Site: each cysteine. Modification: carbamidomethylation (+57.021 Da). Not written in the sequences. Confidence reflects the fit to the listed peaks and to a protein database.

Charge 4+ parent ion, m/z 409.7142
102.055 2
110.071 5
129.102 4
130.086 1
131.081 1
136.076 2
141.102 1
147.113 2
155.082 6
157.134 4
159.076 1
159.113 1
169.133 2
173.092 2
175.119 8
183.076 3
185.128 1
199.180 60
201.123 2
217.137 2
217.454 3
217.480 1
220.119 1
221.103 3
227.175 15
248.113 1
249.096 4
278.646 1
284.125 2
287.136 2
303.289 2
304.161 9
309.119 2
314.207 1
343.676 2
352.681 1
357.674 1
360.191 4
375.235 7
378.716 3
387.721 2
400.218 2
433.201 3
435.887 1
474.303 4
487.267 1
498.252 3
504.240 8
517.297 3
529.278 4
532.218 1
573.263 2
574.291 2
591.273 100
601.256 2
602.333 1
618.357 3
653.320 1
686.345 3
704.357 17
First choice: EAIQHPADEKLQEK (prob. 90%)
Elemental formula: C70H114N20O25 | Theoretical neutral mass: 1634.8264 Da | Intensity explained: 10% | Cleavages seen: 4 of 13 | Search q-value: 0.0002 | Species: Homo sapiens | Neutral mass: 1634.828 Da
Fragment ions:
* 110.071 = Imm-H
* 529.278 = y9^2
* 129.102 = y1-H2O
* 183.076 = b2-H2O
* 378.716 = y6-H2O^2
* 517.297 = y4
* 173.092 = a2
* 147.113 = y1
* 102.055 = a1
* 387.721 = y6^2
* 130.086 = y1-NH3
* 653.320 = y11-NH3^2

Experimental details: Taxon: Homo sapiens. Sample details: material: brain tissue; clinical group: idiopathic Parkinson's disease. Protease used: trypsin. Recorded with HCD fragmentation (instrument: Q Exactive HF).